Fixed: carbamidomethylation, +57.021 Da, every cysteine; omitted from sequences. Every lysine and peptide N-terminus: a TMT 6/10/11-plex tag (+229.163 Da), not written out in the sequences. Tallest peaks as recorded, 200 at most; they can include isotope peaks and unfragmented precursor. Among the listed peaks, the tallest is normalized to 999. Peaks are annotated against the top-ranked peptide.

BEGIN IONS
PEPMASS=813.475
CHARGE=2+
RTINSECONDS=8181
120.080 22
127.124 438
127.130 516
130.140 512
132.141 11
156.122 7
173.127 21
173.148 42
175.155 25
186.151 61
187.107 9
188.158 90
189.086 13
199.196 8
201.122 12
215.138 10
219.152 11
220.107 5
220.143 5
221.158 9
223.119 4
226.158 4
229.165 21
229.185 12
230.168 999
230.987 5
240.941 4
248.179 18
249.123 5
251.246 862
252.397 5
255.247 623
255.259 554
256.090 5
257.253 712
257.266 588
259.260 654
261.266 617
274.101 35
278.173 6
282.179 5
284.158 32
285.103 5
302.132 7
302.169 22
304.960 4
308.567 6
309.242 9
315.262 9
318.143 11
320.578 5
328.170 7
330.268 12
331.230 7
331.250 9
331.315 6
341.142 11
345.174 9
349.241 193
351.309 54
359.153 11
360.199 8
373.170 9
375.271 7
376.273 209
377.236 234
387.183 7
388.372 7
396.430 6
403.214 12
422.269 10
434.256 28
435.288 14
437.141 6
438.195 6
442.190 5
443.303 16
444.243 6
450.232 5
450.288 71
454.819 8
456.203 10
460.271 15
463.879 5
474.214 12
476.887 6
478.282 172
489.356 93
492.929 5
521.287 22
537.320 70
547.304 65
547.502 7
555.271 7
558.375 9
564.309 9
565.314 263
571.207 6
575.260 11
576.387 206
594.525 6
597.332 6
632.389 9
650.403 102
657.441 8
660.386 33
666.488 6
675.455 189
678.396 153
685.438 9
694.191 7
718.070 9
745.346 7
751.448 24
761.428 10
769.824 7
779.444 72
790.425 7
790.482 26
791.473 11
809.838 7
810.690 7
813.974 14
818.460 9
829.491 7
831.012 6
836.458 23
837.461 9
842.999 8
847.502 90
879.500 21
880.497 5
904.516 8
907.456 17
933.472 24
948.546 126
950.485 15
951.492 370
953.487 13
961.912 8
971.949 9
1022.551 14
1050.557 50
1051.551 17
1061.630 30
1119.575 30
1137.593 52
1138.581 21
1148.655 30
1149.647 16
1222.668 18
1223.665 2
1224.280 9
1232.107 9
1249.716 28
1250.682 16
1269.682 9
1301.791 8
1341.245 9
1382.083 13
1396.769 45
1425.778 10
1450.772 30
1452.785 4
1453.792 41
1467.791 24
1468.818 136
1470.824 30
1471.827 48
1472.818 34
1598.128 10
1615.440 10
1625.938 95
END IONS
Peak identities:
imm F	120.080
reporter ion	127.124
reporter ion	127.130
reporter ion	130.140
tag ion	230.168
internal-TGD-H2O	256.090
internal-TGD	274.101
internal-TSL-H2O	284.158
internal-DVS	302.132
internal-TSL	302.169
a(1)	349.241
internal-GDVS	359.153
internal-TGDV	373.170
y(1)	376.273
b(1)	377.236
internal-LTGD	387.183
internal-TSLT	403.214
a(2)	450.288
b(2)-H2O	460.271
b(2)	478.282
y(2)	489.356
a(3)	537.320
b(3)-H2O	547.304
y(3)-H2O	558.375
b(3)	565.314
y(3)	576.387
a(4)	650.403
y(4)-H2O	657.441
b(4)-H2O	660.386
y(4)	675.455
b(4)	678.396
a(5)	751.448
b(5)-H2O	761.428
b(5)	779.444
y(5)	790.482
b(6)-H2O	818.460
y(6)-H2O	829.491
b(6)	836.458
b(6) isotope	837.461
y(6)	847.502
b(7)-H2O	933.472
y(7)	948.546
b(7)	951.492
b(8)	1050.557
y(8)	1061.630
b(9)-H2O	1119.575
b(9)	1137.593
y(9)	1148.655
y(10)	1249.716
b(10)	1250.682
parent	1625.938
Best match: FTSLTGDVSLK
Probability: 99%
Could also be: none found
Modified residues: only the fixed ones; Share of listed intensity explained: 48%; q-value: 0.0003

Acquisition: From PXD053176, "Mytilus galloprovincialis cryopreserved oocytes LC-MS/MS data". Organism(s): Mytilus galloprovincialis. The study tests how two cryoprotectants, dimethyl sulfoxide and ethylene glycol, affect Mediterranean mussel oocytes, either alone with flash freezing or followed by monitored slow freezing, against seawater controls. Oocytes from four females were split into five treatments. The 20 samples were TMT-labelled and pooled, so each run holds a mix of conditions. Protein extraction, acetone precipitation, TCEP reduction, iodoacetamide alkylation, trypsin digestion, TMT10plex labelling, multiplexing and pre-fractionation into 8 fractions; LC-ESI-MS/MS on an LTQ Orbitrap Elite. The sample: material: oocytes; multiplexed conditions: seawater control, DMSO 1.5 M, ethylene glycol 1.5 M, each cryoprotectant with flash freezing or monitored slow freezing; fraction: 7. Proteolytic enzyme: trypsin. Tandem mass spectra were obtained on LTQ Orbitrap Elite.